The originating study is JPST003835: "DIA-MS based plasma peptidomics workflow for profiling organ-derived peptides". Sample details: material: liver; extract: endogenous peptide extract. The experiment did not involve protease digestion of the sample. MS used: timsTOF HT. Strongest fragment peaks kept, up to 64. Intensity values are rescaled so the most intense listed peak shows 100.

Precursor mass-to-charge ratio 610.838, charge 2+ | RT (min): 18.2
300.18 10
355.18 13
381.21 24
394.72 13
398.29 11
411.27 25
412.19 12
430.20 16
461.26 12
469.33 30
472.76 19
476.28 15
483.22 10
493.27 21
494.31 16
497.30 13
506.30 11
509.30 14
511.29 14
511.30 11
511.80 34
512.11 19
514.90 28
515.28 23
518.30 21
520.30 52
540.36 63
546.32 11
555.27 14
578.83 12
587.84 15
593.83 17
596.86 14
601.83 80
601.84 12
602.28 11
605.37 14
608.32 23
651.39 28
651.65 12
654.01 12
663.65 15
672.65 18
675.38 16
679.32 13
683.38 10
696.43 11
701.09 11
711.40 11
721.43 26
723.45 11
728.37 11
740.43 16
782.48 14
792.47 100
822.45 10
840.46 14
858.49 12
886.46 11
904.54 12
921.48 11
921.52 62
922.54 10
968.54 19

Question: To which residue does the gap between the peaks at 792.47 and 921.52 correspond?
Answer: The spacing comes out at 129.05. That corresponds to glutamate (E), residue mass 129.04.

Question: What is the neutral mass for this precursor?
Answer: 1219.661 Da, obtained as 2 × (m/z − 1.00728).

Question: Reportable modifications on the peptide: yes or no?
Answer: No modifications to list.

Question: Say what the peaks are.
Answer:
381.21,y3 +KAY
721.43,y6 +ARL
792.47,y7 +A
921.52,y8 +E
461.26,y8++
546.32,y10++ +GL
840.46,b8
968.54,b9 +K
520.30,b10++ +A
355.18,b7-H2O++
822.45,b8-H2O
511.30,b10-H2O++
601.83,parent-H2O++
469.33,int. ARLK

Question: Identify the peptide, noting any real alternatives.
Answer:
1) EGLEAARLKAY (confidence 99%)

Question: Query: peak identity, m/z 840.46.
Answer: The peak at m/z 840.46 is assigned to b8, which represents the first 8 residues (EGLEAARL), charge 1+.

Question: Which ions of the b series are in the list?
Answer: b8, b9 and b10.

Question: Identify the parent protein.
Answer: Betaine--homocysteine S-methyltransferase 1 (Bhmt, O35490), residues 233 to 243.

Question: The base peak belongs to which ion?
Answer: That's y7 at m/z 792.47, in other words the last 7 residues (AARLKAY), charge 1+.